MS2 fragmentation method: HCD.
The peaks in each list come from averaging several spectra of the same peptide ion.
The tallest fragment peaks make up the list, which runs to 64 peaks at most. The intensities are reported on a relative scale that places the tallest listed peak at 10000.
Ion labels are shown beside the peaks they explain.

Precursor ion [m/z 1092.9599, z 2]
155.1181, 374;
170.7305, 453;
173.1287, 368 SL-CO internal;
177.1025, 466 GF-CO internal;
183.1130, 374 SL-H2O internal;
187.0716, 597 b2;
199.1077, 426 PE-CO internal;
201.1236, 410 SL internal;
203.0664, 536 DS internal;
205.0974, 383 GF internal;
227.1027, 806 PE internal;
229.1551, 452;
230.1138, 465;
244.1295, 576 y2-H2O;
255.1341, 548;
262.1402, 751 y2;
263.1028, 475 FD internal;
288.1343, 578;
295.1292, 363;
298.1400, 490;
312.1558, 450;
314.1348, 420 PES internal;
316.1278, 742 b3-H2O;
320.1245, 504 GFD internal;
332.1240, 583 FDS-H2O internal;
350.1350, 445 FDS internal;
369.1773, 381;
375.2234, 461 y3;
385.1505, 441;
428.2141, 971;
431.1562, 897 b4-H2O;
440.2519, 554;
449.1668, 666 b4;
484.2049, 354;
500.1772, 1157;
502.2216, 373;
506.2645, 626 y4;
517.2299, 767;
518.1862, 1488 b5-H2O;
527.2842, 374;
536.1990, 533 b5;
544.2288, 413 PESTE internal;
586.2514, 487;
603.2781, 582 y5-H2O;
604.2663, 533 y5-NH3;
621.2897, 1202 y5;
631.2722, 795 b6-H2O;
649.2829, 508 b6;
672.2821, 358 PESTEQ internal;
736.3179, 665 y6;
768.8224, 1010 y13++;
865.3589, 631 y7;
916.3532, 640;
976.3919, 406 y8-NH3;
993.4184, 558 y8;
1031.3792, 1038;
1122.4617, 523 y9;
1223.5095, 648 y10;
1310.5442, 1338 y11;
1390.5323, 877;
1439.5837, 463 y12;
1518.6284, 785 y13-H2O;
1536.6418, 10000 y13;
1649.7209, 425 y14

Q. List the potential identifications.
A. EGFDSLPESTEQEDDMLDK [0.99]

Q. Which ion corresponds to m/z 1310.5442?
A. m/z: 1310.5442 | Ion: y11 | Description: the last 11 residues (STEQEDDMLDK), charge 1+